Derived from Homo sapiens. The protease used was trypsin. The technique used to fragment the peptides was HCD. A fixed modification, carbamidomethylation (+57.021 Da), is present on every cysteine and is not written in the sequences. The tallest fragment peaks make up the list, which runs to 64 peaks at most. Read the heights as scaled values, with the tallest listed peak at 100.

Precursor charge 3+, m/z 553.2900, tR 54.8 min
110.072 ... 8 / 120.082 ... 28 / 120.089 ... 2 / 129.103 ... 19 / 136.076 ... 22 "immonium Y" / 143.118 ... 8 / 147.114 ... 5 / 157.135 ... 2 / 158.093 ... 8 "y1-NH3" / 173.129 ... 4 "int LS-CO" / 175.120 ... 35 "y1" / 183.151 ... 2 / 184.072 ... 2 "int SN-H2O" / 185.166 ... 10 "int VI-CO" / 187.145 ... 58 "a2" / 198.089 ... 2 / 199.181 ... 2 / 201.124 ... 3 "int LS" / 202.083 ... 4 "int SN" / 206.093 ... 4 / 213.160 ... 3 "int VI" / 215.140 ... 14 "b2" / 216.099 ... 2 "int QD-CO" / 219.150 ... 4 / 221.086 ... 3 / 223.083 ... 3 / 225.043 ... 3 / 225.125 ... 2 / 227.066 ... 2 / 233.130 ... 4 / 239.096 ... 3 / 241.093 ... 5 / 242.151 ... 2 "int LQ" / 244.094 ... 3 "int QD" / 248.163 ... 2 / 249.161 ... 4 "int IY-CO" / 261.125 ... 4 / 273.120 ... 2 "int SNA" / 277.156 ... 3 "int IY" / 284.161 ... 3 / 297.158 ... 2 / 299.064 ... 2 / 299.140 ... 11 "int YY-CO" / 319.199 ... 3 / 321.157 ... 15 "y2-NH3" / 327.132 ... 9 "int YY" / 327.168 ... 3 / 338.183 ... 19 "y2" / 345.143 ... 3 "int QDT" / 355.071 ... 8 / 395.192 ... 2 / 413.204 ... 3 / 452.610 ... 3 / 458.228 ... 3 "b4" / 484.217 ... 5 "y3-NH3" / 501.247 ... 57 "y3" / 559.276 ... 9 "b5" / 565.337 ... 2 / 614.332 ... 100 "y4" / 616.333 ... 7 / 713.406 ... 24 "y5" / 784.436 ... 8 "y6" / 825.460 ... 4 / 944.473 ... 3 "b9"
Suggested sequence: TLQDTLSNAVIYYR selected as M+1
ID confidence: 75%
Runners-up: TLQDTLSN(deam)AVIYYR (confidence 15%)
Taxon: Homo sapiens
Measured neutral mass: 1656.848 Da (M+1 peak)